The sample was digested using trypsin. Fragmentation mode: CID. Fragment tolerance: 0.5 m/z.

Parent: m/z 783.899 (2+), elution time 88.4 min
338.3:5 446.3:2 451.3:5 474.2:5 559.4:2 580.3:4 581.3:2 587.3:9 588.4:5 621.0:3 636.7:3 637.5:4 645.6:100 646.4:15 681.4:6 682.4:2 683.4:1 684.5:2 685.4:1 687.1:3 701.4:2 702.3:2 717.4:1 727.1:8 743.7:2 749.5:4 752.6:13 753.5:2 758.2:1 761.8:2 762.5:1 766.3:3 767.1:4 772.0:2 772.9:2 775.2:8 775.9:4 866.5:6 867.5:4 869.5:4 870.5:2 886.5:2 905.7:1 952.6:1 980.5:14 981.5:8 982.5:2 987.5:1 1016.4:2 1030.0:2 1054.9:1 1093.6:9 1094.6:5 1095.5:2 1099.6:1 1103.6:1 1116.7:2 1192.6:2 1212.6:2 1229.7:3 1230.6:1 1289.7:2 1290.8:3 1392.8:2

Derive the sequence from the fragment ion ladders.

Charge 2+ and m/z 783.899 put the neutral mass of the precursor at 1565.783 Da.

With water plus a proton (19.018) as the starting point, the y ladder from the C-terminus reads:
y2 338.3: +319.3 = a gap that fits R + Y (order open)
y3 451.3: +113.0 = L/I
y4 580.3: +129.0 = E
y5 681.4: +101.1 = T
y6 752.6: +71.2 = A
y7 866.5: +113.9 = N
y8 980.5: +114.0 = N
y9 1093.6: +113.1 = L/I
What remains between the final y ion and the whole peptide (MH+)? 473.2 = a gap of unknown composition

b series, read from the N-terminus, beginning at a proton (1.007):
b? 474.2: +473.2 = a gap of unknown composition
b? 587.3: +113.1 = L/I
b? 886.5: +299.2 = a gap that fits L/I + W (order open)
b? 987.5: +101.0 = T
b? 1229.7: +242.2 = a gap that fits E + L/I, or K/Q + N (order open)
b? 1392.8: +163.1 = Y
Subtract the last b ion from the whole peptide (MH+, less water): 156.0 = R

Result: [gap 473.2]LNNATELYR, incomplete where a mass is shown. Mass does not tell L from I, so L stands for either.

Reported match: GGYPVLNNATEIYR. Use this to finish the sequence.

Gap 473.2 -> GGYPV (473.227)
Peptide mass: 1565.784 Da (calculated).

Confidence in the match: 99%
Ions assigned:
338.3: y2 +YR
451.3: y3 +I
580.3: y4 +E
681.4: y5 +T
752.6: y6 +A
866.5: y7 +N
980.5: y8 +N
1093.6: y9 +L
645.6: y11++ +PV
727.1: y12++ +Y
474.2: b5
587.3: b6 +L
886.5: b9 +NNA
987.5: b10 +T
1229.7: b12 +EI
1392.8: b13 +Y
684.5: b7-NH3
869.5: b9-NH3
1212.6: b12-NH3
446.3: a5
559.4: a6
775.2: parent-H2O++
581.3: y4 isotope
682.4: y5 isotope
685.4: b7-NH3 isotope
753.5: y6 isotope
867.5: y7 isotope
870.5: b9-NH3 isotope
981.5: y8 isotope
1094.6: y9 isotope
1230.6: b12 isotope